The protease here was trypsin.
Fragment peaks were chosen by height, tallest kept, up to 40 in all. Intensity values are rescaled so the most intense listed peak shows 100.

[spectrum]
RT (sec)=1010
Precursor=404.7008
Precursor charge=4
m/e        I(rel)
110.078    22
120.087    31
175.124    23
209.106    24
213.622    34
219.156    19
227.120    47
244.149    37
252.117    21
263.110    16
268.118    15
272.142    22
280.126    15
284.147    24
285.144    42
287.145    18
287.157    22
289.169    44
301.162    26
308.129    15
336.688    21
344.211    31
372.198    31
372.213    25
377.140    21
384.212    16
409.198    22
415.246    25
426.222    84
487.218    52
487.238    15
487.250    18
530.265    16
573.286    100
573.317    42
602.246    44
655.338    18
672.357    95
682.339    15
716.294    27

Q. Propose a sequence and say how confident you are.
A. SRGADDNEVVFHNR - 0.99

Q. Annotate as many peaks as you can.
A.
y4++	287.145
b3	301.162
y5++	336.688
b4	372.198
y3-NH3	409.198
y3	426.222
b5	487.218
y4	573.286
b6	602.246
y5-NH3	655.338
y5	672.357
b7	716.294

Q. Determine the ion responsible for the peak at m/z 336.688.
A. Peak at m/z 336.688, assigned y5++: the last 5 residues (VFHNR), charge 2+.

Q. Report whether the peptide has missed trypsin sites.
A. 1 in total, after R2.

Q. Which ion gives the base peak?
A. The ion y4 accounts for m/z 573.286: the last 4 residues (FHNR), charge 1+.

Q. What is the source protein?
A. Adenylate kinase (adk, A0A439BQM5, Helicobacter pylori), residues 132 to 145.